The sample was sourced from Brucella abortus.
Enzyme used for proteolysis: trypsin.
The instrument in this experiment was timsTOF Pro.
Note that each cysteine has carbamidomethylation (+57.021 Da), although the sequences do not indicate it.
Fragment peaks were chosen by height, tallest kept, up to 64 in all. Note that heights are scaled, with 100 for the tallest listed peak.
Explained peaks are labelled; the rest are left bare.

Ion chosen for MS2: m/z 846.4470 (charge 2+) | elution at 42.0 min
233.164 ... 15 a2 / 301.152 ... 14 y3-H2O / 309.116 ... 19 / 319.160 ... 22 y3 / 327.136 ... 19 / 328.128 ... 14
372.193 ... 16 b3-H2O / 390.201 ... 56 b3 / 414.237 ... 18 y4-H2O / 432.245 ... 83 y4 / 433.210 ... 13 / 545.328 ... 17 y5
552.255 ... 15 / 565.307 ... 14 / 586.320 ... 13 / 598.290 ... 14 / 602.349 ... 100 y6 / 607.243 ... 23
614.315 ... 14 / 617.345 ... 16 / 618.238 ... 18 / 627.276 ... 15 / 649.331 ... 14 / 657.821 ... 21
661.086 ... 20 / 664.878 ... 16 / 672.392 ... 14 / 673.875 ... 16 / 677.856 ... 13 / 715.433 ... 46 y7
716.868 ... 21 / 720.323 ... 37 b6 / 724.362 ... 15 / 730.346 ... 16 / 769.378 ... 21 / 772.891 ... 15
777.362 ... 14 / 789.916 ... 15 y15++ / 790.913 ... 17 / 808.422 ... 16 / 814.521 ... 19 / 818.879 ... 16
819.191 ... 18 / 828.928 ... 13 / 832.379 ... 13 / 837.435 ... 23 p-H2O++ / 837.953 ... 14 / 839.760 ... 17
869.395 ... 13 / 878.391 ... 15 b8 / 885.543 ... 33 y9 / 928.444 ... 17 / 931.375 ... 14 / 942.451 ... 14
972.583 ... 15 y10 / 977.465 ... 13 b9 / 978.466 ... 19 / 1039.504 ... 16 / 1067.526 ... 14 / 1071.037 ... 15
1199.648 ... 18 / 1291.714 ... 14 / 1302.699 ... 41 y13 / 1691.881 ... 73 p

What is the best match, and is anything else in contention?
IFESQDSAVLGILN(+0.98)GK (95%)

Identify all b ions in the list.
b3, b6, b8 and b9.

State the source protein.
Dihydroxy-acid dehydratase (ilvD, Q57FS2), residues 454 to 469.

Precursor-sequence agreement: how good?
Error +1.0 ppm vs. calculated m/z 846.4462.

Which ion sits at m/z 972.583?
m/z 972.583 = y10; the last 10 residues (SAVLGILNGK), charge 1+.